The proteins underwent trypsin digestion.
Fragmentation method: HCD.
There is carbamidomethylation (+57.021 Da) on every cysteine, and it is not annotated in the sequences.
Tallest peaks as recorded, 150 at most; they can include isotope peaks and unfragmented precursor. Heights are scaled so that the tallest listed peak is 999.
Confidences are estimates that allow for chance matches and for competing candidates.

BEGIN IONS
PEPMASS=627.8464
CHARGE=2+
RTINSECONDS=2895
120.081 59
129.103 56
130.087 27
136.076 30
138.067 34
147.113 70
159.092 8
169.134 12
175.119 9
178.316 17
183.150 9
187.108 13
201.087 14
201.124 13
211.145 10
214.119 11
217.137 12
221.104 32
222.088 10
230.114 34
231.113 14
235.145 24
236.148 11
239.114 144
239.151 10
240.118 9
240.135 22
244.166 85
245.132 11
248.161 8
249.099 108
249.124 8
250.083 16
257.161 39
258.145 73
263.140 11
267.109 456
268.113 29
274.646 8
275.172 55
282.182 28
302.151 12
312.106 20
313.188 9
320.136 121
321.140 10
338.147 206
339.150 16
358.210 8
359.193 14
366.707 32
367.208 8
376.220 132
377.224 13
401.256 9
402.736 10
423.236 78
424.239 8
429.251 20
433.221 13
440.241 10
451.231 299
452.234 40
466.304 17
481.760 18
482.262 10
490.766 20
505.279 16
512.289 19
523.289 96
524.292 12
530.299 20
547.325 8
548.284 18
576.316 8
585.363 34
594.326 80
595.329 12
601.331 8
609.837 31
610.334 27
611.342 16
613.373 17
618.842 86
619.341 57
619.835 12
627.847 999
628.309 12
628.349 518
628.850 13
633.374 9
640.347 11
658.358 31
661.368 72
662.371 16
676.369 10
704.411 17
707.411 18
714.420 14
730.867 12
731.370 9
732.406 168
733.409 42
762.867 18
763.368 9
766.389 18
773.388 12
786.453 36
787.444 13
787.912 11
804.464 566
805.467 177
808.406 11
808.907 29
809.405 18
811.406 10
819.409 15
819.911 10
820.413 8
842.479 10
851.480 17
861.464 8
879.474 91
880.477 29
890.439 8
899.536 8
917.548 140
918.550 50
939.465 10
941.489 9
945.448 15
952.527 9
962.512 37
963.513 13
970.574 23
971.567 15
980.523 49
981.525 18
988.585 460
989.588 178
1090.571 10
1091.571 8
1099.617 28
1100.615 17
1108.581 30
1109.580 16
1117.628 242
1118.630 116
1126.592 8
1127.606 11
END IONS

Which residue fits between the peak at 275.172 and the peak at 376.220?
A residue mass of 101.048, that of threonine (T), matches the observed gap of 101.048.

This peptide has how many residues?
Peptide length = 11 residues.

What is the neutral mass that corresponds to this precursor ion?
The neutral mass is 1253.678 Da, from (m/z − 1.00728) × 2.

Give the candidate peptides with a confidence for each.
HEALPLAFTQK (99%)

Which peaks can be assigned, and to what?
147.11  y1
275.17  y2
376.22  y3
523.29  y4
594.33  y5
707.41  y6
804.46  y7
402.74  y7^2
917.55  y8
988.59  y9
1117.63  y10
267.11  b2
338.15  b3
451.23  b4
548.28  b5
274.65  b5^2
661.37  b6
732.41  b7
366.71  b7^2
879.47  b8
440.24  b8^2
980.52  b9
490.77  b9^2
1108.58  b10
129.10  y1-H2O
130.09  y1-NH3
257.16  y2-H2O
258.15  y2-NH3
358.21  y3-H2O
359.19  y3-NH3
505.28  y4-H2O
576.32  y5-H2O
786.45  y7-H2O
787.44  y7-NH3
899.54  y8-H2O
970.57  y9-H2O
1099.62  y10-H2O
249.10  b2-H2O
320.14  b3-H2O
433.22  b4-H2O
861.46  b8-H2O
962.51  b9-H2O
481.76  b9-H2O^2
1090.57  b10-H2O
239.11  a2
423.24  a4
633.37  a6
704.41  a7
851.48  a8
952.53  a9
618.84  parent-H2O^2
627.85  parent^2
183.15  internal LP-CO
201.09  internal EA
211.15  internal LP
230.11  internal TQ
231.11  internal FT-H2O
249.12  internal FT
282.18  internal ALP
429.25  internal PLAF
530.30  internal PLAFT
658.36  internal PLAFTQ
120.08  immonium F
240.12  a2 M+1
268.11  b2 M+1
321.14  b3-H2O M+1
339.15  b3 M+1
367.21  b7^2 M+1
377.22  y3 M+1
424.24  a4 M+1
452.23  b4 M+1
482.26  b9-H2O^2 M+1
524.29  y4 M+1
595.33  y5 M+1
619.34  parent-H2O^2 M+1
628.35  parent^2 M+1
628.85  parent^2 M+2
662.37  b6 M+1
733.41  b7 M+1
805.47  y7 M+1
880.48  b8 M+1
918.55  y8 M+1
963.51  b9-H2O M+1
981.53  b9 M+1
989.59  y9 M+1
1091.57  b10-H2O M+1
1100.62  y10-H2O M+1
1109.58  b10 M+1
1118.63  y10 M+1